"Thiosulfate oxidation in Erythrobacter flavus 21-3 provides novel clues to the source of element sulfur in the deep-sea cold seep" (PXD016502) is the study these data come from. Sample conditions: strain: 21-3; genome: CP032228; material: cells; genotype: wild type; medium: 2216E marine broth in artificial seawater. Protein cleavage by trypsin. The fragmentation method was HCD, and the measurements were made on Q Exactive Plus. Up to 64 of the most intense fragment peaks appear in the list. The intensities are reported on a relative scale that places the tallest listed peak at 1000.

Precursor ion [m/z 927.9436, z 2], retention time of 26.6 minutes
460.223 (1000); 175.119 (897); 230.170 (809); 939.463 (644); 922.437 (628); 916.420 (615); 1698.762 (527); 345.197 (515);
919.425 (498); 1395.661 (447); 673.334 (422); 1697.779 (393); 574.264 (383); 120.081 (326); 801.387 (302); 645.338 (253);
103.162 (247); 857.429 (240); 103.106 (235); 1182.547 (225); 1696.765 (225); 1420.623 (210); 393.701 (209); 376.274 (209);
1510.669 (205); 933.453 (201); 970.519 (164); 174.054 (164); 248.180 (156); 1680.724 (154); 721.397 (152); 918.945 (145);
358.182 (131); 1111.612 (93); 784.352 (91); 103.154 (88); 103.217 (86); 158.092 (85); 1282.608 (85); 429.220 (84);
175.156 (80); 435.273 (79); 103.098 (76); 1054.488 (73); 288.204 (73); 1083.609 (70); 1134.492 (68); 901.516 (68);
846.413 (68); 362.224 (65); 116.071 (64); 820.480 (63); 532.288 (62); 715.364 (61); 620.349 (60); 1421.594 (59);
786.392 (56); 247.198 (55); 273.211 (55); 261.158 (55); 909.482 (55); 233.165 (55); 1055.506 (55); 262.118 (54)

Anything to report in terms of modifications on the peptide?
Yes (a TMT 6/10/11-plex tag on the N-terminus and dioxidation on W7).

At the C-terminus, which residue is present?
R = arginine.

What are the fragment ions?
b2 at 460.223, y1 at 175.119, intact tag at 230.170, y7 at 939.463, y7-NH3 at 922.437, b6 at 916.420, b1 at 345.197, prec-NH3(2+) at 919.425, y11 at 1395.661, b4 at 673.334, b3 at 574.264, imm. F at 120.081, b5 at 801.387, a4 at 645.338, y9 at 1182.547, b10 at 1420.623, y12 at 1510.669, y6 at 721.397, prec-H2O(2+) at 918.945, b5-NH3 at 784.352, y1-NH3 at 158.092, y3 at 435.273, y8 at 1054.488, y2 at 288.204, b7 at 1134.492, y4-NH3 at 532.288, y5 at 620.349, int FL at 261.158, int FL-CO at 233.165, int NF at 262.118

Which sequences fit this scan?
1) (tmt)-DDNVQDW(diox)TANFLR, probability 90%